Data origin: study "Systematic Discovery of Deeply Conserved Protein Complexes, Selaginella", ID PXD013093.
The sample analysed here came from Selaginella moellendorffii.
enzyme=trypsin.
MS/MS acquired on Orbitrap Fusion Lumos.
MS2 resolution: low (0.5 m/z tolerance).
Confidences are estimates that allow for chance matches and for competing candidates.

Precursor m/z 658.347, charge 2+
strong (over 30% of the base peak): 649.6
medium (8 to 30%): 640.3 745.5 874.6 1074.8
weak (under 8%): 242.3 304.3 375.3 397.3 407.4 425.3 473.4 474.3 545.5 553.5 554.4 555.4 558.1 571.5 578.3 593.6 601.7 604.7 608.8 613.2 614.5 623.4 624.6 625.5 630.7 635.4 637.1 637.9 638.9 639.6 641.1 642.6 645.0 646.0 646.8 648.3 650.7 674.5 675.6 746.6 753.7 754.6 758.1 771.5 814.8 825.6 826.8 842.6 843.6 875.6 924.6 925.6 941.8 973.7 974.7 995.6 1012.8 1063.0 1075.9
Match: QLTVEAEAVAER
Estimated confidence: 99%
Modified residues: none | Elemental formula: C55H94N16O21 | Calculated monoisotopic mass: 1314.6779 Da | Matched intensity: 76% | Backbone bonds with an ion: 9 of 11 | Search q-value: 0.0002 | Neutral mass: 1314.679 Da
Identified fragments:
parent-H2O^2+ 649.6
y8 874.6
y7 745.5
y10 1074.8
y6 674.5
y3 375.3
y5 545.5
y8 13C 875.6
b5-NH3 554.4
y9 973.7
y4 474.3
b8-NH3 825.6
y10 13C 1075.9
y7 13C 746.6
b9-NH3 924.6
b6-NH3 625.5
b8 842.6
b5 571.5
b4-NH3 425.3
b8-NH3 13C 826.8
y9 13C 974.7
b10-NH3 995.6
b9-NH3 13C 925.6
b5-H2O 553.5
b5-NH3 13C 555.4
b6-H2O 624.6
a6 614.5
y6 13C 675.6
b8 13C 843.6
b7 771.5
y2 304.3